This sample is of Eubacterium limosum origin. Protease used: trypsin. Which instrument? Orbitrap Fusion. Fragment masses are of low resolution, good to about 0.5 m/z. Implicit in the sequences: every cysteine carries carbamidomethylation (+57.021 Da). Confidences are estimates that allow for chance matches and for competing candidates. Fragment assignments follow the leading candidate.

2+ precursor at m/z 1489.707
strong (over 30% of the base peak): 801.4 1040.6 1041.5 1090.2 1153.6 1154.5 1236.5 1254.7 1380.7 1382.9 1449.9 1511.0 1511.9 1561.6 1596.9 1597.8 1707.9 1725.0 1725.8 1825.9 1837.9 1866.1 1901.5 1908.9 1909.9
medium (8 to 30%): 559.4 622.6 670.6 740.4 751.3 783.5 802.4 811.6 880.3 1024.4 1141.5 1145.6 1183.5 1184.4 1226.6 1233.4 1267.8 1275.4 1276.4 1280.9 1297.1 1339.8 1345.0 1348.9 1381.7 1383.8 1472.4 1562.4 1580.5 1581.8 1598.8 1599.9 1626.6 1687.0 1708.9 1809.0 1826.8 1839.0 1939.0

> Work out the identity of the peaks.
751.3: y6
880.3: y7 +E
1040.6: y8 +C
1153.6: y9 +L
1380.7: y11 +NL
1596.9: y13 +SE
1725.0: y14 +Q
1837.9: y15 +I
1908.9: y16 +A
1275.4: y22++
1382.9: y24++ +SQ
559.4: b5
801.4: b7 +LE
1141.5: b11
1254.7: b12 +I
1825.9: b17
1939.0: b18 +L
783.5: b7-H2O
1581.8: b15-NH3
1226.6: a12
802.4: b7 M+1
1041.5: y8 M+1
1154.5: y9 M+1
1381.7: y11 M+1
1597.8: y13 M+1
1826.8: b17 M+1
1839.0: y15 M+1
1909.9: y16 M+1

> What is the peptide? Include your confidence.
ITSQELEPGDAIQSENLLCEEFNVSR
Posterior probability: 99%

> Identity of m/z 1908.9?
The peak at m/z 1908.9 belongs to y16, i.e. the last 16 residues (AIQSENLLCEEFNVSR), charge 1+.

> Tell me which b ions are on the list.
b5, b7, b11, b12, b17 and b18.